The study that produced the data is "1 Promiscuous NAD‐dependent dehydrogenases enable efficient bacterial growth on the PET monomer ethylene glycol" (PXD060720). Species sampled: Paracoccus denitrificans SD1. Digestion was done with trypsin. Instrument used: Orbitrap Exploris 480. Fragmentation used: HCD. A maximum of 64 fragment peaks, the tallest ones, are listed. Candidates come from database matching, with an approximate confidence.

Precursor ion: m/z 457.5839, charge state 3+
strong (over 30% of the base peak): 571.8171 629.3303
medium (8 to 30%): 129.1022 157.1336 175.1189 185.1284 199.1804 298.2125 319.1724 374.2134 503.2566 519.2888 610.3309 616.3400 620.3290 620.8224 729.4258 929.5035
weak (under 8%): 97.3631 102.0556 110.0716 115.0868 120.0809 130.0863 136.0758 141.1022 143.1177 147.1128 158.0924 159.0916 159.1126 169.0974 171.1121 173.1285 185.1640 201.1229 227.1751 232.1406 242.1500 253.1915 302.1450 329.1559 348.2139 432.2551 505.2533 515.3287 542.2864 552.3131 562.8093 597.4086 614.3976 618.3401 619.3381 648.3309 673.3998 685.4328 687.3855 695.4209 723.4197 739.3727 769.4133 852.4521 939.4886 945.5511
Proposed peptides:
- LN[+0.9840]GRPALESLSGR [very strong]
Cleavages seen: 10 of 12
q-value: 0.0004
Protein match: Translocation and assembly module TamB C-terminal domain-containing protein (Pden_2678, A1B5H1)
Residues: 1094-1106
Precursor neutral mass: 1369.730 Da
Residues the ladder does not order: G3-R4, P5-A6
Ion assignments: E immonium at 102.0556 | int(PA-CO) at 141.1022 | int(AL-CO) at 157.1336 | y1-NH3 at 158.0924 | int(PA) at 169.0974 | y1 at 175.1189 | int(AL) at 185.1284 | a2 at 201.1229 | y2 at 232.1406 | y3-NH3 at 302.1450 | y3 at 319.1724 | int(N[+0.9840]GR) at 329.1559 | y4 at 432.2551 | y5 at 519.2888 | y11-H2O^2+ at 562.8093 | y11^2+ at 571.8171 | b6 at 610.3309 | y12-H2O^2+ at 620.3290 | y12-NH3^2+ at 620.8224 | y12^2+ at 629.3303 | y6 at 648.3309 | a7 at 695.4209 | b7 at 723.4197 | b8 at 852.4521 | y9 at 929.5035 | b9 at 939.4886